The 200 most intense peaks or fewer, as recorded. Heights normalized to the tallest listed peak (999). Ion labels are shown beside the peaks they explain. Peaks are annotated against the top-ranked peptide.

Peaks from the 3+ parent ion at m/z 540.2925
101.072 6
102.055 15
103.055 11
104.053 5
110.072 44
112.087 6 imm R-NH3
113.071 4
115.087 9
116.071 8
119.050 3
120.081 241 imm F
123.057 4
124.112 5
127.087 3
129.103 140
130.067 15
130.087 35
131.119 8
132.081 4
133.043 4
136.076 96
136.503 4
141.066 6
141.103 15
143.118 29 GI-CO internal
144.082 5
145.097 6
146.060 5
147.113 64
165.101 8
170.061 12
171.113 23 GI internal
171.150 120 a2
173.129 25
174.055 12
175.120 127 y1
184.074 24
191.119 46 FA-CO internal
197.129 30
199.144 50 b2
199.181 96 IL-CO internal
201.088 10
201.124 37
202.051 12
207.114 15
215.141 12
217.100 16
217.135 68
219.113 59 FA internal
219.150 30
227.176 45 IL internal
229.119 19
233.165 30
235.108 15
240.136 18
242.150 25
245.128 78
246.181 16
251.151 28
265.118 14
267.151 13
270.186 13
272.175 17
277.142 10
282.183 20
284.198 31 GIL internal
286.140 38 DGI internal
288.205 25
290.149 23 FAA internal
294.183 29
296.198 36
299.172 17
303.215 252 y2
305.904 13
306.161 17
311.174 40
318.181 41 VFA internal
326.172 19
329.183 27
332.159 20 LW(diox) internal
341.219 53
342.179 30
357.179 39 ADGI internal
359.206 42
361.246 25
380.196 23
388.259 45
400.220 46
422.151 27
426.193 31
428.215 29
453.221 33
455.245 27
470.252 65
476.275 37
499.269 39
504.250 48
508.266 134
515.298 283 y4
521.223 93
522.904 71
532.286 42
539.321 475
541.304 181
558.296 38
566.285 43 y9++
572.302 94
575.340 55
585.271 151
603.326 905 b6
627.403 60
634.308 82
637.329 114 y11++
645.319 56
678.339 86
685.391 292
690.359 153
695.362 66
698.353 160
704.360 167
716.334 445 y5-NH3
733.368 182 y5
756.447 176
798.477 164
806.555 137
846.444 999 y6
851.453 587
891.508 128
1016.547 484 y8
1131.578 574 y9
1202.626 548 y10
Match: VVFAADGILW(diox)PDKR
Confidence in the match: 90%
Close rivals: none
PTMs: dioxidation on W10; Precursor error: +2.6 ppm; Backbone bonds with an ion: 10 of 13; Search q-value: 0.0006; From protein: Procollagen-lysine,2-oxoglutarate 5-dioxygenase 2 (PLOD2, O00469); Residues: 136-149; Neutral mass: 1617.856 Da

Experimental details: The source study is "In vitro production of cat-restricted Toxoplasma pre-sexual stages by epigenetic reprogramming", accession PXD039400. Organisms in this study: Homo sapiens and Toxoplasma gondii RH. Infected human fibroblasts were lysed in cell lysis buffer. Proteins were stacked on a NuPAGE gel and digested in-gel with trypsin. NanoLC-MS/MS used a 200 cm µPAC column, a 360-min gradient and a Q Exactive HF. Sample conditions: strain: RH AP2XII-1 mAID / AP2XI-2 mAID; material: infected human foreskin fibroblast cells; genotype: AP2XII-1 and AP2XI-2 conditional double knockdown (auxin-inducible degron); treatment: indole-3-acetic acid (AP2 depletion); time: 48 h; medium: DMEM with 10% fetal bovine serum. The sample was digested using trypsin. The peptides were measured on Q Exactive HF.